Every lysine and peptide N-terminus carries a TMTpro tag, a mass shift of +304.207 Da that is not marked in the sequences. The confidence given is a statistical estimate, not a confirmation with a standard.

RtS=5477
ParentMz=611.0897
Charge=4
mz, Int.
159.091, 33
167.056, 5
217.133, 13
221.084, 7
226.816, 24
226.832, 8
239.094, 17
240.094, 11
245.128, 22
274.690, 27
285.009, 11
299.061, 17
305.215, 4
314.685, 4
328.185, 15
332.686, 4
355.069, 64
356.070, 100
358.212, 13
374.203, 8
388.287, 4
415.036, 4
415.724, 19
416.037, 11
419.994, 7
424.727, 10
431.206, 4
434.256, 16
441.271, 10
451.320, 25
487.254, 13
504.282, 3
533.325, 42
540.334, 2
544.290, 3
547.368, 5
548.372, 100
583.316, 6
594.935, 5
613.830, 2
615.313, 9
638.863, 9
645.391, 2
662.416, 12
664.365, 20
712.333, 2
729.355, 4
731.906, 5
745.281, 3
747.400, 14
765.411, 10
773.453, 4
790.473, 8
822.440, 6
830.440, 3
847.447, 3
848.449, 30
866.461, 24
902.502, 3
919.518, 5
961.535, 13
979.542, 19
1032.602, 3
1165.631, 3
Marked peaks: 451.320 y1 +K, 548.372 y2 +P, 274.690 y2++, 662.416 y3 +N, 790.473 y4 +Q, 919.518 y5 +E, 1032.602 y6 +L, 638.863 y8++ +PF, 731.906 y9++ +W, 434.256 b1 +E, 533.325 b2 +V, 664.365 b3 +M, 765.411 b4 +T, 866.461 b5 +T, 979.542 b6 +L, 1165.631 b7 +W, 645.391 y3-NH3, 773.453 y4-NH3, 747.400 b4-H2O, 848.449 b5-H2O, 961.535 b6-H2O, 217.133 internal PF-CO, 245.128 internal PF, 358.212 internal PFL, 431.206 internal WPF, 487.254 internal PFLE, 544.290 internal LWPF, 615.313 internal PFLEQ, 729.355 internal PFLEQN, 159.091 immonium W, 305.215 intact tag
Rank 1: EVMTTLWPFLEQNPK (confidence 99%)
Modified residues: only the fixed ones | Mass error: -1.0 ppm | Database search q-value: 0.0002

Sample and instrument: The digest was prepared with trypsin. The instrument was Orbitrap Fusion Lumos.